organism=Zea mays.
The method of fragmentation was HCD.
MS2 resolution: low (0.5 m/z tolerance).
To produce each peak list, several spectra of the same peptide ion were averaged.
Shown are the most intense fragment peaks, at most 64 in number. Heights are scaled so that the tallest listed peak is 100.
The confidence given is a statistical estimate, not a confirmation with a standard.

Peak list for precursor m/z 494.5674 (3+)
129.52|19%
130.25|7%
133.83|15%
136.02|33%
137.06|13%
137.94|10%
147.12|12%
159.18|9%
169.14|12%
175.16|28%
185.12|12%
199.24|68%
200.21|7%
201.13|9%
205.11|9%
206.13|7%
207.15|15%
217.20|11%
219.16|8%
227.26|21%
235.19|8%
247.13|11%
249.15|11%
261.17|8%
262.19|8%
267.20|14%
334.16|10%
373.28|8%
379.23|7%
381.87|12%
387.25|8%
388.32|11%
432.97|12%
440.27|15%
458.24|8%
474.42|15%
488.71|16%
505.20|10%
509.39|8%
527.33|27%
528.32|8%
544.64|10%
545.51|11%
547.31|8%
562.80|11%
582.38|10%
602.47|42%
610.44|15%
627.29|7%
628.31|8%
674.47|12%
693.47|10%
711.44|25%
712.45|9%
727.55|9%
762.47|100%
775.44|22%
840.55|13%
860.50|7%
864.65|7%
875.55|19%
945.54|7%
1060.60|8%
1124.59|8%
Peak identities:
mz,ion
175.16,y1 +R
440.27,y4 +GAH
527.33,y5 +S
674.47,y6 +M[+15.9949]
775.44,y7 +T
388.32,y7^2
505.20,y9^2 +SF
1124.59,y10 +D
562.80,y10^2
628.31,y11^2 +M
227.26,b2 +IL
379.23,y7-H2O^2
199.24,a2
488.71,parent-H2O^3
528.32,y5 isotope
Possible sequences:
  ILMDSFTM[+15.9949]SGAHR (prob. 0.99)
PTMs: oxidation on M8 | Molecular formula: C62H100N18O20S2 | Calculated monoisotopic mass: 1480.6803 Da | Intensity explained: 29%